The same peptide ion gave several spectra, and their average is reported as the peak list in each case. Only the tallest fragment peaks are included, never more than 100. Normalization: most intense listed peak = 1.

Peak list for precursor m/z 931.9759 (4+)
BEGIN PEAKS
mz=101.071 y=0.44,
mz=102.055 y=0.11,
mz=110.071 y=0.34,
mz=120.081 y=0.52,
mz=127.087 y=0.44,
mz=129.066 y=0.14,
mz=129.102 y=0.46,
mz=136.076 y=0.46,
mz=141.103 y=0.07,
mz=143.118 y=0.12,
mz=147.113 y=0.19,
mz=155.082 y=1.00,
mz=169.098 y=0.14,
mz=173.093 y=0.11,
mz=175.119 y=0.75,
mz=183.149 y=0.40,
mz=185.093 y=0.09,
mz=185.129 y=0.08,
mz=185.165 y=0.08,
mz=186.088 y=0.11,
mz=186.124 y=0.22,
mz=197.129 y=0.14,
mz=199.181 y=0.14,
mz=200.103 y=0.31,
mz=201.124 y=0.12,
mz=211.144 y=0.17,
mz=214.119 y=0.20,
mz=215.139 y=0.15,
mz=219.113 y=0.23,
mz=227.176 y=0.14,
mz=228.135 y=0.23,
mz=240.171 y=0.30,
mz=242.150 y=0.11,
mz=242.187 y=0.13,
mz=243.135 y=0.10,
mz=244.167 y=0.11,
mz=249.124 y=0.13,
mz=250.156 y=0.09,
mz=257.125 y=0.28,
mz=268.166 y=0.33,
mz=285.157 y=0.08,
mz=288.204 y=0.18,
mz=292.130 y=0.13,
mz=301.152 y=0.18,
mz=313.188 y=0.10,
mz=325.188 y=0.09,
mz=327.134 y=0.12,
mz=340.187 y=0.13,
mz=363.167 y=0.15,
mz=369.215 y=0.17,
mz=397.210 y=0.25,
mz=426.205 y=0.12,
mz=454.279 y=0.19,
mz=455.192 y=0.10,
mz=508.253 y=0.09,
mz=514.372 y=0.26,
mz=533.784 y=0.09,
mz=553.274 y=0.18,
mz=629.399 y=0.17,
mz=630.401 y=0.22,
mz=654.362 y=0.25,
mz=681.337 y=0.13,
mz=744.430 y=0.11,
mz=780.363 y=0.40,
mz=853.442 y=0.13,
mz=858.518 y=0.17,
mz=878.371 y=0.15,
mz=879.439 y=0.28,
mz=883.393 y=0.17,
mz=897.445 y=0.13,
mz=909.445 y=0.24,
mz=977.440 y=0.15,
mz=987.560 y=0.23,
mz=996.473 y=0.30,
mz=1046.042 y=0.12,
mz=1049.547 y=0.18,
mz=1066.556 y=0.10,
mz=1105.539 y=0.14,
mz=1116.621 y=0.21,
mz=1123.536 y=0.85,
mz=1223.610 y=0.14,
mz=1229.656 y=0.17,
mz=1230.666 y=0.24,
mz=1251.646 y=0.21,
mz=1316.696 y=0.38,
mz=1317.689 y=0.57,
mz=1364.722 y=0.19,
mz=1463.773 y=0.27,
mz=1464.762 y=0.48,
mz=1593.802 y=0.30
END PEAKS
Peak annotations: 147.113 [y1], 454.279 [y4], 654.362 [y6], 897.445 [y9], 1123.536 [y11], 1251.646 [y12], 1364.722 [y13], 129.066 [b2], 257.125 [b3], 553.274 [b6], 681.337 [b7], 883.393 [b9], 996.473 [b10], 129.102 [y1-H2O], 879.439 [y9-H2O], 1105.539 [y11-H2O], 101.071 [a2], 301.152 [int TAQ], 313.188 [int AQL], 363.167 [int AQY], 426.205 [int YYV], 455.192 [int QYY], 102.055 [imm. E], 110.071 [imm. H], 136.076 [imm. Y]
First choice: AGQPAQQSDLIN(+0.98)VAQLTAQYYVLKPEAGN(+0.98)AEHAVK
Confidence: probable
Modifications: deamidation on N12 and deamidation on N29; Calculated mass: 3723.8744 Da; Explained intensity: 30%; Protein match: Phosphoglucomutase (pgm, P36938); Location: 7-41; Protein's organism: Escherichia coli

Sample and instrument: Biological source: Escherichia coli. Method used for fragmentation: HCD.